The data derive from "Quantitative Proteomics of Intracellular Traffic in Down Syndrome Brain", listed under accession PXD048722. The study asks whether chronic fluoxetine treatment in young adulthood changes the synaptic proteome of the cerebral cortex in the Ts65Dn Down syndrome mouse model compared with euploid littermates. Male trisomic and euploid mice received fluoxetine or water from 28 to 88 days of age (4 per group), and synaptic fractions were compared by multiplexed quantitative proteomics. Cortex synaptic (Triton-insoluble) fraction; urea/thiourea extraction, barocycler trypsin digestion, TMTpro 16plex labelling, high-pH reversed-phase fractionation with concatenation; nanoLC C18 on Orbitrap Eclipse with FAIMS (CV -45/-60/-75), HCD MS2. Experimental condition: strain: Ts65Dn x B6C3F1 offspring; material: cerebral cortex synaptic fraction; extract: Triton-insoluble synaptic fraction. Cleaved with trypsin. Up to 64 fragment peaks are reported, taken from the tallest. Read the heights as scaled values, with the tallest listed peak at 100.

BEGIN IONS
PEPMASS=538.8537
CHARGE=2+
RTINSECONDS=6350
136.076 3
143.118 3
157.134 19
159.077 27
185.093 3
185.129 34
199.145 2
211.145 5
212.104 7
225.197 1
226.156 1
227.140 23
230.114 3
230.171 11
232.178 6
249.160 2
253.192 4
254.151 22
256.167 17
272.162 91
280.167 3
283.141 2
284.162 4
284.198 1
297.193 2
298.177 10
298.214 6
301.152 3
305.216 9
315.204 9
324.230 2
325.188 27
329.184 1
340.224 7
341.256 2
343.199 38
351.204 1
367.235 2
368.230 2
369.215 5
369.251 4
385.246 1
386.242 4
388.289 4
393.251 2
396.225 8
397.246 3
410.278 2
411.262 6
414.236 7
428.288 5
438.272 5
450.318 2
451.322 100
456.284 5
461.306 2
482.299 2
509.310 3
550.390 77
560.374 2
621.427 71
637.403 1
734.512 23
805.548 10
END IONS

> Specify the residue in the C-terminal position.
That is lysine (K).

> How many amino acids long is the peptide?
8 residues long.

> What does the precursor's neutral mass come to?
1075.693 Da, the result of (m/z minus 1.00728) times 2.

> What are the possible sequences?
SALALAVK(tmtpro)
Certainty: 0.99

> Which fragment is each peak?
mz,ion
451.322,y1
272.162,b3
550.390,y2
621.427,y3
343.199,b4
185.129,int(AL)
159.077,b2
325.188,b4-H2O
734.512,y4
254.151,b3-H2O
157.134,int(AL-CO)
256.167,int(ALA)
805.548,y5
305.216,cleaved tag
315.204,a4
298.214,int(LAL)
438.272,b5-H2O
456.284,b5
428.288,a5
369.251,int(ALAL)
509.310,b6-H2O
284.198,int(LAV)

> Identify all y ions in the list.
y1, y2, y3, y4 and y5.

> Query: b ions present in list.
b2, b3, b4 and b5.

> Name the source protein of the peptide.
Proteasome subunit alpha type-4 (Psma4, Q9R1P0), residues 188 to 195.

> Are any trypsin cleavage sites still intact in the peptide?
The peptide contains none.